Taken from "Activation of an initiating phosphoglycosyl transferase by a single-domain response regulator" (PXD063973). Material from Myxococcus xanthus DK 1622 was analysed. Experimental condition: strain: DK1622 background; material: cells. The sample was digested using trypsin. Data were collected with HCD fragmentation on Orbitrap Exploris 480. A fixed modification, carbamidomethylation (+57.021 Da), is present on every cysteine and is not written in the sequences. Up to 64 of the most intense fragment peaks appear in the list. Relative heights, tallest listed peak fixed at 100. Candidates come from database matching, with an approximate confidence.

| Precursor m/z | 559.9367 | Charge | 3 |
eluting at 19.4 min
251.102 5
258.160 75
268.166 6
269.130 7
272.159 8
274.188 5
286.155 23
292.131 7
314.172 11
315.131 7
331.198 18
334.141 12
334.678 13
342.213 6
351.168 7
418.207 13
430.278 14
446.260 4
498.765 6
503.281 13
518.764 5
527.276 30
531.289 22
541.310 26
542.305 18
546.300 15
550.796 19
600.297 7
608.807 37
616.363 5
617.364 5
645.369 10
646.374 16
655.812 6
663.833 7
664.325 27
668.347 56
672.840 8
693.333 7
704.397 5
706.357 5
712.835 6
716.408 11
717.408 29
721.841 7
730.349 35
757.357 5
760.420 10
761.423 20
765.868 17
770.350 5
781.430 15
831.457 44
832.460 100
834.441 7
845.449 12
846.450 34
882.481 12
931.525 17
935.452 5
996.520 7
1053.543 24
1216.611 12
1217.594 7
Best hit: FADQYGNTIHLNER
Confidence: 0.99
Modified residues: none; Formula: C73H108N22O24; Mass error: -1.4 ppm; Share of listed intensity explained: 39%; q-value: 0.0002; Neutral mass: 1676.788 Da; Termini: one end was not made by the enzyme; Stretches of unproven order: N12-R14
Assignments:
251.102 5 "n/a"
258.160 75 "n/a"
268.166 6 "n/a"
269.130 7 "n/a"
272.159 8 "n/a"
274.188 5 "n/a"
286.155 23 "y2-H2O+"
292.131 7 "n/a"
314.172 11 "n/a"
315.131 7 "int ADQ"
331.198 18 "n/a"
334.141 12 "b3+"
334.678 13 "y5++"
342.213 6 "n/a"
351.168 7 "n/a"
418.207 13 "y3+"
430.278 14 "n/a"
446.260 4 "n/a"
498.765 6 "y8++"
503.281 13 "n/a"
518.764 5 "y9-NH3++"
527.276 30 "y9++"
531.289 22 "y4+"
541.310 26 "n/a"
542.305 18 "n/a"
546.300 15 "n/a"
550.796 19 "n/a"
600.297 7 "y10-NH3++"
608.807 37 "y10++"
616.363 5 "n/a"
617.364 5 "n/a"
645.369 10 "n/a"
646.374 16 "n/a"
655.812 6 "n/a"
663.833 7 "y11-H2O++"
664.325 27 "y11-NH3++"
668.347 56 "y5+"
672.840 8 "y11++"
693.333 7 "n/a"
704.397 5 "n/a"
706.357 5 "n/a"
712.835 6 "n/a"
716.408 11 "n/a"
717.408 29 "n/a"
721.841 7 "y12-NH3++"
730.349 35 "y12++"
757.357 5 "y13-NH3++"
760.420 10 "n/a"
761.423 20 "n/a"
765.868 17 "y13++"
770.350 5 "n/a"
781.430 15 "y6+"
831.457 44 "n/a"
832.460 100 "n/a"
834.441 7 "n/a"
845.449 12 "n/a"
846.450 34 "n/a"
882.481 12 "y7+"
931.525 17 "n/a"
935.452 5 "n/a"
996.520 7 "y8+"
1053.543 24 "y9+"
1216.611 12 "y10+"
1217.594 7 "n/a"